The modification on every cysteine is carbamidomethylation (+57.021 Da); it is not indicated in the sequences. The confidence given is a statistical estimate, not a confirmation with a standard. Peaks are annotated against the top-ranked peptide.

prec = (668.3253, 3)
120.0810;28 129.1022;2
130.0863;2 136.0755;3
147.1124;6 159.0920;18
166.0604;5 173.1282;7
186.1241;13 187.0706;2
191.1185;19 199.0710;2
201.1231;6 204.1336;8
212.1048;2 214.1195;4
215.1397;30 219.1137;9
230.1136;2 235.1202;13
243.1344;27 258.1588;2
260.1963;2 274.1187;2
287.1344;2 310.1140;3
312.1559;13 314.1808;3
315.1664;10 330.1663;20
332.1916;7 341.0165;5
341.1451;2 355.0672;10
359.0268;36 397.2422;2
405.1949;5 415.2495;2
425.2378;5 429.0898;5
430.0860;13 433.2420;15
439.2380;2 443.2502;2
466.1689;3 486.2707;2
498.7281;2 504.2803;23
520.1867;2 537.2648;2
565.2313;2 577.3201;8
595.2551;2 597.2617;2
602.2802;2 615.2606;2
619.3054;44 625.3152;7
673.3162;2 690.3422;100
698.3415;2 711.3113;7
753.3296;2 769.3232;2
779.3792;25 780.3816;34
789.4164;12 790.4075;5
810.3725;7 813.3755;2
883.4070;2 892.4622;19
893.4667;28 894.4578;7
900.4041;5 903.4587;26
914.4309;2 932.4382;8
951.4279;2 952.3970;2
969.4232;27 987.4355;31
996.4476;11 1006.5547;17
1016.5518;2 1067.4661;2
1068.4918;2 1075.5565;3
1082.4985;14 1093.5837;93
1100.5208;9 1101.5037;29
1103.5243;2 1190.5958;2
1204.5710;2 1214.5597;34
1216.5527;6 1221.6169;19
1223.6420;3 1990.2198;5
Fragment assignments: y1 147.1124; y2 204.1336; y3 332.1916; y4 433.2420; y5 504.2803; y6 619.3054; y7 690.3422; y8 789.4164; y9 903.4587; y10 1016.5518; y12 1190.5958; b2 219.1137; b3 405.1949; b6 698.3415; b7 813.3755; b8 900.4041; b9 987.4355; b10 1100.5208; b11 1214.5597; y1-H2O 129.1022; y1-NH3 130.0863; y2-H2O 186.1241; y3-H2O 314.1808; y3-NH3 315.1664; y5-H2O 486.2707; y6-NH3 602.2802; y7-NH3 673.3162; b9-H2O 969.4232; b10-H2O 1082.4985; a2 191.1185; internal SI-CO 173.1282; internal AD 187.0706; internal SI 201.1231; internal TQ-H2O 212.1048; internal NV 214.1195; internal TQ 230.1136; internal TQG 287.1344; internal GHD 310.1140; F immonium 120.0810; W immonium 159.0920
Candidate: FAWVGHDSSINVADATQGK
Conf.: secure, 99%
Other candidates: -
Chemical formula: C88H131N25O29 | Mass error: -0.2 ppm | Intensity explained: 47% | Bond coverage: 15 of 18 | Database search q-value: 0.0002

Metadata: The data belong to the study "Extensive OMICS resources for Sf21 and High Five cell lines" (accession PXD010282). The study's record names Spodoptera frugiperda and Trichoplusia ni. Conditions of this sample: strain: High Five; material: cells; extract: tryptic peptides, high pH reversed-phase prefractionated; method: MaxQuant Andromeda peak list, HCD FTMS. The digest was prepared with trypsin. These are deconvoluted peaks, so an ion of higher charge, the precursor included, can appear at its 1+ m/z.